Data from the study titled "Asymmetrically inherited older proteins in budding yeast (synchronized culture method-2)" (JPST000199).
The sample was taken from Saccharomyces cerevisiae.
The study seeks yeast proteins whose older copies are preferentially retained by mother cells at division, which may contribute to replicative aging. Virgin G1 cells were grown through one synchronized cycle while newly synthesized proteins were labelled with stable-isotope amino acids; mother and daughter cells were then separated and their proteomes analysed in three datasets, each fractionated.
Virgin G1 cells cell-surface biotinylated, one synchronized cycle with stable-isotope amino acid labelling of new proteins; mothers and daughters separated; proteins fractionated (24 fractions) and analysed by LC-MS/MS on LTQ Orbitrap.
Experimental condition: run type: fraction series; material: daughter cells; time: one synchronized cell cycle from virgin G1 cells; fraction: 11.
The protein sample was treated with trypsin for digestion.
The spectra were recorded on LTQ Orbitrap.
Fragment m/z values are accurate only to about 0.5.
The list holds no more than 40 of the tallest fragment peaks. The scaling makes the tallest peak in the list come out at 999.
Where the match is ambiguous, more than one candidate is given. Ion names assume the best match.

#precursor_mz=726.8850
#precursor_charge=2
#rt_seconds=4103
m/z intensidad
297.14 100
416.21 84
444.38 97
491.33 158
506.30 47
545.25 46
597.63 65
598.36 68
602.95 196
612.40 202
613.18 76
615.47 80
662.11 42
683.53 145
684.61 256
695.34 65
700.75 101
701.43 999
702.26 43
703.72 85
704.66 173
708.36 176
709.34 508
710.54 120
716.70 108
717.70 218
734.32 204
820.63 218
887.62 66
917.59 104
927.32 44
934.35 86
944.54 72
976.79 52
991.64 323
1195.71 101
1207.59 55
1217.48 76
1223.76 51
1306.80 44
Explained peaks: 297.14 -> b3-H2O; 444.38 -> b4-H2O; 491.33 -> a5; 598.36 -> y11 2+; 717.70 -> precursor-H2O 2+; 820.63 -> y7; 917.59 -> y8-NH3; 934.35 -> y8; 991.64 -> y9; 1195.71 -> y11; 1306.80 -> y12-NH3
Leading candidate: EQGFGNLPIC(+57.02)IAK(+6.02) (confidence 0.80)